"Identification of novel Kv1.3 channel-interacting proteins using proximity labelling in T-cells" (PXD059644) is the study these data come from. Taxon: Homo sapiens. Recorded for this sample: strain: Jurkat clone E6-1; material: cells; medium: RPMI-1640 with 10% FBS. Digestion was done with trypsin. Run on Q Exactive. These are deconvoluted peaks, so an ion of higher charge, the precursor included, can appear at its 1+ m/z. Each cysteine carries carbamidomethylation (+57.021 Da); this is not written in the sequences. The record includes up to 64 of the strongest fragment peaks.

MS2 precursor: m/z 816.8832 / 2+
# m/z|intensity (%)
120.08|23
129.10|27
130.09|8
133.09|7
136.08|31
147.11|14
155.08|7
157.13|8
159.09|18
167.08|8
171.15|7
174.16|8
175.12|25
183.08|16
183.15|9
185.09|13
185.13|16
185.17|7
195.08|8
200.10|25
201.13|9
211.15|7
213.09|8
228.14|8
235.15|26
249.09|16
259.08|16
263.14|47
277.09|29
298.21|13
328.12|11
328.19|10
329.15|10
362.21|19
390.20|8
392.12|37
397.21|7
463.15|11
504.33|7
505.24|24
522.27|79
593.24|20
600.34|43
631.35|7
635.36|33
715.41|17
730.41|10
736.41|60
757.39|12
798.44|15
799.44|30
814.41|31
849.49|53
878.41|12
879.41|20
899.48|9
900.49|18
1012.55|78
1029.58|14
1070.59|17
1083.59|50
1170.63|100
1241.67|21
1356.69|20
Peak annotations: 175.12 (y1), 522.27 (y4), 635.36 (y5), 736.41 (y6), 849.49 (y7), 1012.55 (y8), 1083.59 (y9), 1170.63 (y10), 1241.67 (y11), 1356.69 (y12), 277.09 (b2), 392.12 (b3), 463.15 (b4), 505.24 (y4-NH3), 213.09 (b2-CH4SO), 259.08 (b2-H2O), 328.12 (b3-CH4SO), 249.09 (a2), 167.08 (int. PS-H2O), 183.15 (int. LP-CO), 185.09 (int. PS), 211.15 (int. LP), 136.08 (imm(Y))
Hits:
1. M[Oxidation]EDASAYLTLPSYR [confident, 99%]
Modified residues: oxidation on M1; Chemical formula: C71H109N17O25S; Calculated mass: 1631.7501 Da; Matched intensity: 54%; Bonds covered: 10 of 13; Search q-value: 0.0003; From protein: Dedicator of cytokinesis protein 2 (DOCK2, Q92608); Organism: Homo sapiens; Observed mass: 1631.752 Da